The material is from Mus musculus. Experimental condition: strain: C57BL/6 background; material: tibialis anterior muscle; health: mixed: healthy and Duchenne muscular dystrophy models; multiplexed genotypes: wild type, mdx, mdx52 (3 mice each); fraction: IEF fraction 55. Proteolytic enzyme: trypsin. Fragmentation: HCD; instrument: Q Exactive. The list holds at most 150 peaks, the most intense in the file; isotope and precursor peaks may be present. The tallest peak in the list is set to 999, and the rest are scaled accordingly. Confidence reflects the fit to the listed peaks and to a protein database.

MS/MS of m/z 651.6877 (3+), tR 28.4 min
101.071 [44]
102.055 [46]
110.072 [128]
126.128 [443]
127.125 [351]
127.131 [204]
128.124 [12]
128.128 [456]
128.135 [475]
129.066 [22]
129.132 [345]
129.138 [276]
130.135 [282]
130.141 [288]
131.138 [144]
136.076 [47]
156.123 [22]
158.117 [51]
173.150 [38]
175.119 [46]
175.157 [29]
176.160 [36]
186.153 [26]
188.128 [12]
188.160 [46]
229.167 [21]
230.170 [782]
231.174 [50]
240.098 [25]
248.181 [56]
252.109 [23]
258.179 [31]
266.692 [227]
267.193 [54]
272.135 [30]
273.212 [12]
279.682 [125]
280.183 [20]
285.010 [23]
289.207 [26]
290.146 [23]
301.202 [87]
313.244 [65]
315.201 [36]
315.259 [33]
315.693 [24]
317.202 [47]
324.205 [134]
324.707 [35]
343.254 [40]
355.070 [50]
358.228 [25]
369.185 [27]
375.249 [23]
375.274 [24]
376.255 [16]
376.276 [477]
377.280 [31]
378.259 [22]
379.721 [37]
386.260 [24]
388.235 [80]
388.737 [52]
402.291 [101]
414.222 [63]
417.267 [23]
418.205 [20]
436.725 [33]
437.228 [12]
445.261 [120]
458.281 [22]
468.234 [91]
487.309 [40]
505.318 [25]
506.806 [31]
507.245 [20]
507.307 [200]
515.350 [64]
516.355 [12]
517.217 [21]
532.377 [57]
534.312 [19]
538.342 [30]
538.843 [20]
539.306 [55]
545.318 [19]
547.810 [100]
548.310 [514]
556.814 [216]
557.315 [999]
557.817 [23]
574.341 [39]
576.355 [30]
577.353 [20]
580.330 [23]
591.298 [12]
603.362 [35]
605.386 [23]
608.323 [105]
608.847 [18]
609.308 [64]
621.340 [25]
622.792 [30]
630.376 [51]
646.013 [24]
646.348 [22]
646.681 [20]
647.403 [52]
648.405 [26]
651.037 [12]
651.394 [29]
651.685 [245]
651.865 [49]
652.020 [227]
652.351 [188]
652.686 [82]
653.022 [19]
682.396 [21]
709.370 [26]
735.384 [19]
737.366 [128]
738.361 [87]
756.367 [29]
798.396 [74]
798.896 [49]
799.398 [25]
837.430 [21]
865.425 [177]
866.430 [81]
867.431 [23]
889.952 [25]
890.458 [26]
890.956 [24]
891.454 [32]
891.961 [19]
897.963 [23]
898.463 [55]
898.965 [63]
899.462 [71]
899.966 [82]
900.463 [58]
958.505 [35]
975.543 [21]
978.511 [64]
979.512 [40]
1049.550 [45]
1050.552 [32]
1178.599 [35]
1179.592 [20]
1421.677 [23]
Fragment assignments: 376.276: y1 +K(+229.16); 532.377: y2 +R; 266.692: y2 2+; 647.403: y3 +N(+0.98); 324.205: y3 2+; 388.235: y4 2+ +Q; 975.543: y6 +AE; 608.847: y8 2+ +QL; 317.202: b1 +(+229.16)-S; 445.261: b2 +Q; 608.323: b3 +Y; 737.366: b4 +E; 865.425: b5 +Q; 978.511: b6 +L; 1049.550: b7 +A; 1178.599: b8 +E; 1421.677: b10 +QN(+0.98); 515.350: y2-NH3; 258.179: y2-NH3 2+; 630.376: y3-NH3; 315.693: y3-NH3 2+; 379.721: y4-NH3 2+; 591.298: b3-NH3; 289.207: a1; 417.267: a2; 580.330: a3; 709.370: a4; 837.430: a5; 646.013: p-NH3 3+; 651.685: p 3+; 101.071: imm. Q; 102.055: imm. E; 136.076: imm. Y; 230.170: tag ion; 126.128: reporter; 127.125: reporter; 127.131: reporter; 128.124: reporter; 128.128: reporter; 128.135: reporter; 129.132: reporter; 129.138: reporter; 130.135: reporter; 130.141: reporter; 131.138: reporter; 231.174: tag ion isotope; 267.193: y2 2+ isotope; 324.707: y3 2+ isotope; 377.280: y1 isotope; 388.737: y4 2+ isotope; 516.355: y2-NH3 isotope; 646.348: p-NH3 3+ isotope; 646.681: p-NH3 3+ 2nd isotope; 648.405: y3 isotope; 652.020: p 3+ isotope; 652.351: p 3+ 2nd isotope; 652.686: p 3+ 3rd isotope; 866.430: b5 isotope; 867.431: b5 2nd isotope; 979.512: b6 isotope; 1050.552: b7 isotope
Plausible peptides:
#1 (+229.16)-SQYEQLAEQN(+0.98)RK(+229.16), very high, 99%
Calculated mass: 1952.0369 Da
Mass error: +2.2 ppm
Cleavages seen: 11 of 11
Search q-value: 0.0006
Organism: Homo sapiens
Neutral mass: 1952.041 Da
Residues whose order the peaks leave open: none